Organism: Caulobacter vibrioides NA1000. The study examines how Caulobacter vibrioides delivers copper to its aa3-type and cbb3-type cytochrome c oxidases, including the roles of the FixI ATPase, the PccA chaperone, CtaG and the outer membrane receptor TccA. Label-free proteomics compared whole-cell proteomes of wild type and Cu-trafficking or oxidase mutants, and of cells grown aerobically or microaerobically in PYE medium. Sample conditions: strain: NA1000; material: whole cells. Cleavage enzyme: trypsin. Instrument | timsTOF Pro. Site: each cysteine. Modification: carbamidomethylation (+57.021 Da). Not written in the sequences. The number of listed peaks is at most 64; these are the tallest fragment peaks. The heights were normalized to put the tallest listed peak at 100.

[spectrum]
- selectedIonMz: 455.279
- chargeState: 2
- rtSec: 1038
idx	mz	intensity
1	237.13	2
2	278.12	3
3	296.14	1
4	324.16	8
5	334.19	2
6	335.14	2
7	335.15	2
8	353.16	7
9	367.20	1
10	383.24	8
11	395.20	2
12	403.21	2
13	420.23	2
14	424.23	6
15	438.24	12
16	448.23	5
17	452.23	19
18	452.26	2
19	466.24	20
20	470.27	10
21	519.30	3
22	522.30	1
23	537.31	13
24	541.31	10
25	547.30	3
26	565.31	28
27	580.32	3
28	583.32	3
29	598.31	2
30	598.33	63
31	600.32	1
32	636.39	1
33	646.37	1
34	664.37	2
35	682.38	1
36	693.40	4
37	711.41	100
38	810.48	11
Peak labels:
  237.13 int(HV)
  278.12 int(ASH-18)
  296.14 int(ASH)
  353.16 int(GASH)
  383.24 y3
  395.20 int(ASHV)
  470.27 y4
  541.31 y5
  580.32 y6-18
  598.33 y6
  636.39 a7
  646.37 b7-18
  664.37 b7
  693.40 y7-18
  711.41 y7
  810.48 y8
Likeliest peptide: VVLGASHVK (confidence 99%)
Modifications: none
Share of listed intensity explained: 63%
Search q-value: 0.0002
Observed mass: 908.543 Da
Residues the ladder does not order: V8-K9